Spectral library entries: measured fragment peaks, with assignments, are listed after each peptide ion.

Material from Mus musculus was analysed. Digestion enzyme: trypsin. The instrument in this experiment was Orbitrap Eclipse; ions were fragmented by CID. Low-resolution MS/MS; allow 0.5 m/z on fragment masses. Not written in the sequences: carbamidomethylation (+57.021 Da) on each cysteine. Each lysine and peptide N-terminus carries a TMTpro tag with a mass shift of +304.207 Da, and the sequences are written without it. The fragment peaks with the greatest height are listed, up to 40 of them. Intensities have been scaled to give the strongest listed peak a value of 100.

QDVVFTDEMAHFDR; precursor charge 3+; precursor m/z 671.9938
287.81;10 = y4++ | 437.21;24 = y3 | 444.41;16 = y7-H2O++ | 447.35;16 = b5++ | 451.36;29 | 452.25;13
453.28;15 = y7++ | 497.66;17 | 548.36;33 = b2 | 556.46;27 | 561.41;18 = y9++ | 574.20;42 = y4
580.27;25 | 634.89;55 = y10++ | 636.37;29 | 645.44;37 = y5 | 646.35;23 | 647.44;67 = b3
725.21;10 | 734.05;10 = y12++ | 743.40;16 | 745.24;11 | 746.46;100 = b4 | 747.57;12 = b4 M+1
776.31;27 = y6 | 782.08;23 | 782.77;10 | 789.44;14 = b11++ | 863.01;12 = b12++ | 893.47;25 = b5
905.27;20 = y7 | 920.63;68 = b13++ | 930.02;25 | 1020.38;27 = y8 | 1021.33;14 = y8 M+1 | 1109.55;11 = b7
1111.54;11 | 1121.55;28 = y9 | 1268.59;19 = y10 | 1440.73;11 = b10
Estimated probability: 0.99